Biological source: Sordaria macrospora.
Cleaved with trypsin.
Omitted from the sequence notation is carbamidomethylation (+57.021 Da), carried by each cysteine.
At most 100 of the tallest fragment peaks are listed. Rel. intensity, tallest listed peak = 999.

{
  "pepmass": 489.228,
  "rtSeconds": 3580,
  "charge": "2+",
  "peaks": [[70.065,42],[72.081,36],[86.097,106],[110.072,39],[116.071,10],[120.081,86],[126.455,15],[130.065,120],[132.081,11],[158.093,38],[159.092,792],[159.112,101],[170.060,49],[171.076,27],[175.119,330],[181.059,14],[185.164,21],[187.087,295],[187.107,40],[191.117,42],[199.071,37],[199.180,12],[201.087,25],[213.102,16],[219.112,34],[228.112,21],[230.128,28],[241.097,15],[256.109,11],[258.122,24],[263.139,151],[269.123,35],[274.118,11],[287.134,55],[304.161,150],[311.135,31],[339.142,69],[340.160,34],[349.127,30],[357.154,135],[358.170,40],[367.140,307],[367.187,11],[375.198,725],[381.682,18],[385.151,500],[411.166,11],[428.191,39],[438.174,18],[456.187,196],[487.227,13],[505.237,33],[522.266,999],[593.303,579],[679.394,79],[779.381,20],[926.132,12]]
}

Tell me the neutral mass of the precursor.
(m/z − 1.00728) × 2 = 976.441 Da.

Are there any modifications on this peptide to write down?
Yes. The peptide carries the following: cyclisation to pyroglutamate on the N-terminus.

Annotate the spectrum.
imm(F) = 120.081; y1-NH3 = 158.093; imm(W) = 159.092; a2 = 171.076; y1 = 175.119; b2-H2O = 181.059; int AF-CO = 191.117; b2 = 199.071; int AE = 201.087; int AF = 219.112; int WA-CO = 230.128; int SW-H2O = 256.109; int WA = 258.122; int SW = 274.118; y2-NH3 = 287.134; y2 = 304.161; a3 = 357.154; y3-NH3 = 358.170; b3-H2O = 367.140; y3 = 375.198; y6-NH3++ = 381.682; b3 = 385.151; a4 = 428.191; b4-H2O = 438.174; b4 = 456.187; y4-NH3 = 505.237; y4 = 522.266; y5 = 593.303; y6 = 779.381

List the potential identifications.
* [-17.0265]-QSWAFAER, probability 99%

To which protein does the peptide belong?
Proteasome subunit beta (SMACR_00313, A0A8S9A878), residues 249 to 256.

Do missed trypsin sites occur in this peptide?
No, none.

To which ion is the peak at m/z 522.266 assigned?
m/z 522.266 represents y4, namely the last 4 residues (FAER), charge 1+.

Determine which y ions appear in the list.
y1, y2, y3, y4, y5 and y6.